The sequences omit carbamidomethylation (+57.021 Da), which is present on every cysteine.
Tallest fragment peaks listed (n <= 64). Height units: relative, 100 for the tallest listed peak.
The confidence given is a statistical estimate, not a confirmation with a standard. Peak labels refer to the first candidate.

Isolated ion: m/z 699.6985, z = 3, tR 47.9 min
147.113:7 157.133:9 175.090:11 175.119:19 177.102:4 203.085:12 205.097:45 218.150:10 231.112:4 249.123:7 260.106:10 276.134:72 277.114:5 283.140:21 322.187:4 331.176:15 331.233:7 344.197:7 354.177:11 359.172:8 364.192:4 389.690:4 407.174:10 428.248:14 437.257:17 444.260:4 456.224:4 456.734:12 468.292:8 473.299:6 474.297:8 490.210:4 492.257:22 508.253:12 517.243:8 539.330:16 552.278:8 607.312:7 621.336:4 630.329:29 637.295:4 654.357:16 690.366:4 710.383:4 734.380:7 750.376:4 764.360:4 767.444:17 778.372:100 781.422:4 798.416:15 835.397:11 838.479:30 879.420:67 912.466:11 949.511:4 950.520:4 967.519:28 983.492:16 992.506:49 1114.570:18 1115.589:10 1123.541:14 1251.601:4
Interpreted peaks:
y1 +K 147.11
y2 +A 218.15
y3 +I 331.23
y4 +H 468.29
y5 +A 539.33
y6 +D 654.36
y7 +L 767.44
y8 +A 838.48
y9 +E 967.52
y14^2 734.38
b2 +AM 203.09
b3 +K 331.18
b5 +GE 517.24
b6 +L 630.33
b7^2 +P 364.19
b8 +A 798.42
b9 +N 912.47
b9^2 456.73
b10 +A 983.49
b10^2 492.26
y9-H2O 949.51
a2 175.09
internal PAN 283.14
internal AHI 322.19
internal PANA 354.18
internal KGEL 428.25
y9-H2O M+1 950.52
Candidate: AMKGELPANAFEALDAHIAK 99%
Mods: none
Bond coverage: 17 of 19
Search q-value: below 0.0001
Measured neutral mass: 2096.074 Da
Stretches of unproven order: A1-M2, G4-E5

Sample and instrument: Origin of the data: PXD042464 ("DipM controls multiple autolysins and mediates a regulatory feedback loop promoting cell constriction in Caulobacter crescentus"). The sample derives from Caulobacter vibrioides. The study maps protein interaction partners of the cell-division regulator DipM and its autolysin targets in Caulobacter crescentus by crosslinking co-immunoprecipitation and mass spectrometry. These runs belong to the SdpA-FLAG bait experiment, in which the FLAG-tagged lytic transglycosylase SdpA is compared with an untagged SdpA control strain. Conditions of this sample: strain: NA1000 derivative; material: cells; extract: anti-FLAG co-immunoprecipitation after formaldehyde crosslinking. Digested with trypsin. MS/MS on Q Exactive Plus, fragmentation by HCD.